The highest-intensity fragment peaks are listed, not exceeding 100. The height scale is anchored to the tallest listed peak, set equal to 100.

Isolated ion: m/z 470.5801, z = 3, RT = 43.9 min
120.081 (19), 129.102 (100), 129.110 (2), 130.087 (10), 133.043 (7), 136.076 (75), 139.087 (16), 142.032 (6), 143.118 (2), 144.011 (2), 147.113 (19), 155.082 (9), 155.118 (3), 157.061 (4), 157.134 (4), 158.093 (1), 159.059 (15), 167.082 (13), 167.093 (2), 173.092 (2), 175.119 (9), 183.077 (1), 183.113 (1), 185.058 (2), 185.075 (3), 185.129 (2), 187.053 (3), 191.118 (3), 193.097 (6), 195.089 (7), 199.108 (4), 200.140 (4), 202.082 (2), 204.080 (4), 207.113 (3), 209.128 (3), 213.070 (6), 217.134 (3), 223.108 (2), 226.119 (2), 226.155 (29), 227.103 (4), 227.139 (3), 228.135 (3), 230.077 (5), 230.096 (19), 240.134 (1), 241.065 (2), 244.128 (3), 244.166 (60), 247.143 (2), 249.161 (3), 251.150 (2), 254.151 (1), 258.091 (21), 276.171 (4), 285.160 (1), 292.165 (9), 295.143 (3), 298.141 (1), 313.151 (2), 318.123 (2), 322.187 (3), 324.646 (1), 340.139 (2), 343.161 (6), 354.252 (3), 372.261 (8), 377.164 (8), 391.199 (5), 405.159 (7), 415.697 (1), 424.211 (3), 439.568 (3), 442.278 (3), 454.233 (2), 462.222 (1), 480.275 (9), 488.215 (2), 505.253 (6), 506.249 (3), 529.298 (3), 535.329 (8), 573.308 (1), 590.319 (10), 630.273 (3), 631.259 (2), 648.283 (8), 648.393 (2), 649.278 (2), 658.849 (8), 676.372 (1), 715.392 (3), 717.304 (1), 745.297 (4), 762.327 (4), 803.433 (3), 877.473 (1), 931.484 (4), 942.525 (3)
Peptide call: [Delta:H(2)C(2)]-C[Carbamidomethyl]AFKDNLYKPK [strong]
Modifications: an acetaldehyde adduct on the N-terminus and carbamidomethylation on C1
Precursor error: +0.8 ppm
Bond coverage: 10 of 10
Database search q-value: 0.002
Observed mass: 1408.718 Da
Order not fixed by the main ion series: none
Peak assignments:
120.081: imm F
129.102: y1-H2O+
130.087: y1-NH3+
133.043: imm C(cam)
136.076: imm Y
147.113: y1+
159.059: a1+
187.053: b1+
200.140: internal NL-CO
202.082: internal DN-CO
226.155: y2-H2O+
227.139: y2-NH3+
228.135: internal NL
230.077: internal DN
230.096: a2+
244.128: internal KD
244.166: y2+
258.091: b2+
276.171: internal FK
292.165: internal YK
324.646: b5++
343.161: internal DNL
354.252: y3-H2O+
372.261: y3+
377.164: a3+
391.199: internal FKD
405.159: b3+
535.329: y4+
630.273: b5-H2O+
631.259: b5-NH3+
648.283: b5+
745.297: b6-NH3+
762.327: b6+
877.473: y7+

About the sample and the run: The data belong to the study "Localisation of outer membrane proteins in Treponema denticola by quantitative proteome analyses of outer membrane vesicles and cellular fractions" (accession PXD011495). organism=Treponema denticola ATCC 35405. The sample: strain: ATCC 35405. Digestion of the proteins employed trypsin. Fragmentation by HCD; spectra measured on Q Exactive.